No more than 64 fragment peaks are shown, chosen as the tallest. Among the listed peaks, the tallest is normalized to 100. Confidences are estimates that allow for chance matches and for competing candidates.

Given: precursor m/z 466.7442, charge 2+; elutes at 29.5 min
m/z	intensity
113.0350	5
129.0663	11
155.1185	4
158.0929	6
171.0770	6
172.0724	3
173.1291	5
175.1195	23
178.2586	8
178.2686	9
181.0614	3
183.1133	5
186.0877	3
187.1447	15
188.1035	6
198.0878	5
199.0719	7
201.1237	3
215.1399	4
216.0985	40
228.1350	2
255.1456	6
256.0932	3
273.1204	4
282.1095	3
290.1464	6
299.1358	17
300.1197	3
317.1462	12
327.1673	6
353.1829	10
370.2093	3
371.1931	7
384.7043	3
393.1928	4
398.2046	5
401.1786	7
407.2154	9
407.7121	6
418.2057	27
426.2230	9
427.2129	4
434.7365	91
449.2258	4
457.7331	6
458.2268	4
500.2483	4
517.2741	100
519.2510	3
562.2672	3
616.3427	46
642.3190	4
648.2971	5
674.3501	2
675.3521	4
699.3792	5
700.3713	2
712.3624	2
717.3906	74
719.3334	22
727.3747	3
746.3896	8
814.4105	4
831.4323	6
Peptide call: TNTVVQDR
Estimated confidence: very strong
Monoisotopic mass: 931.4723 Da; Matched intensity: 60%; Bonds covered: 7 of 7; From protein: Methyltransferase protein (RHE_CH02679, Q2K6T6); Protein positions: 163-170
Peak assignments:
517.2741	y4+
717.3906	y6+
616.3427	y5+
216.0985	b2+
418.2057	y3+
175.1195	y1+
299.1358	b3-H2O+
317.1462	b3+
407.2154	y7-H2O++
401.1786	y3-NH3+
199.0719	b2-NH3+
290.1464	y2+
188.1035	a2+
158.0929	y1-NH3+
831.4323	y7+
173.1291	internal TV-CO
699.3792	y6-H2O+
198.0878	b2-H2O+
183.1133	internal TV-H2O
398.2046	b4-H2O+
814.4105	y7-NH3+
458.2268	prec-NH3++
273.1204	y2-NH3+
500.2483	y4-NH3+
201.1237	internal TV
300.1197	b3-NH3+
228.1350	internal VQ

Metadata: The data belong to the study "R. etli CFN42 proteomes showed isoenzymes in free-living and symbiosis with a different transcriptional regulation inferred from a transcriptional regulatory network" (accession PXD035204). Organism: Rhizobium etli CFN 42. Comparative proteomics of Rhizobium etli CFN42 grown free-living for 6 h in ammonium-succinate minimal medium versus bacteroids isolated from Phaseolus vulgaris nodules at 18 days post-inoculation. Protein profiles were used to identify condition-specific isoenzymes and to infer transcriptional regulatory networks for each state. Sample details: strain: CFN42; material: free-living cells; setting: free-living culture; time: 6 h growth; medium: minimal medium with ammonium chloride and succinate. Peptides were generated by digestion with trypsin. The measurements used LTQ as the mass spectrometer and HCD for fragmentation.